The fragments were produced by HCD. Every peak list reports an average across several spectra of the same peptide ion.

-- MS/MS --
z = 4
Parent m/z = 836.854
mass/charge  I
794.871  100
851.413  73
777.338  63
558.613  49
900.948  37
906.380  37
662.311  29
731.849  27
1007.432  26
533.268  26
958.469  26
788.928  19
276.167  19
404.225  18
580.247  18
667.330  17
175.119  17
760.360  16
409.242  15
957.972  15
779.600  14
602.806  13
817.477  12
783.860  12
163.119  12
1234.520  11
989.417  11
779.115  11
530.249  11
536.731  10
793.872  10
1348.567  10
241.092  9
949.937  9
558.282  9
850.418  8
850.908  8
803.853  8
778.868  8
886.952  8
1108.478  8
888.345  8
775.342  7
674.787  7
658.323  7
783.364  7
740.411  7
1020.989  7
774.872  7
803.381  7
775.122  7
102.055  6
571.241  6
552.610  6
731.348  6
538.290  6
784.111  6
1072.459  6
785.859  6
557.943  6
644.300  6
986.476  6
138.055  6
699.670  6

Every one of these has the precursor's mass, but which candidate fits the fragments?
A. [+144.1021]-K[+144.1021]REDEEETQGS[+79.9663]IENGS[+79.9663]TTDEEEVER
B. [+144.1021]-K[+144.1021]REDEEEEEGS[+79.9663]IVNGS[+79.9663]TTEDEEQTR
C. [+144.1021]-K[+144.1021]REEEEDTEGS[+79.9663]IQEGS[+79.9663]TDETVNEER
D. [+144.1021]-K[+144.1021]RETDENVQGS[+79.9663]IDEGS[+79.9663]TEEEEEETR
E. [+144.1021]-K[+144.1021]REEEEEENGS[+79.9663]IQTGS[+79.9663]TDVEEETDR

Answer: B
Count of matched b and y ions: 6 for A, 17 for B, 2 for C, 2 for D and 4 for E.

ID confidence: good
Competing matches: [+144.1021]-K[+144.1021]REDEEEEEGS[+79.9663]IVNGST[+79.9663]TEDEEQTR [speculative]
Fragment assignments for the first candidate: immonium E at 102.055, y(1) at 175.119, y(2) at 276.167, y(3) at 404.225, b(4)^2+ at 409.242, y(4) at 533.268, b(6)^2+ at 538.290, b(7)^2+ at 602.806, y(5)-18 at 644.300, b(8)-18^2+ at 658.323, y(5) at 662.311, b(8)^2+ at 667.330, y(12)-98^2+ at 674.787, b(9)^2+ at 731.849, b(10)^2+ at 760.360, y(6) at 777.338, b(11)-98^2+ at 794.871, b(4) at 817.477, b(12)-98^2+ at 851.413, b(13)-98^2+ at 900.948, y(7) at 906.380, b(13)^2+ at 949.937, b(14)-98^2+ at 957.972, b(14)-98^2+ iso1 at 958.469, b(15)-98^2+ at 986.476, y(8)-18 at 989.417, y(8) at 1007.432, y(9) at 1108.478, y(11)-98 at 1234.520, y(12)-98 at 1348.567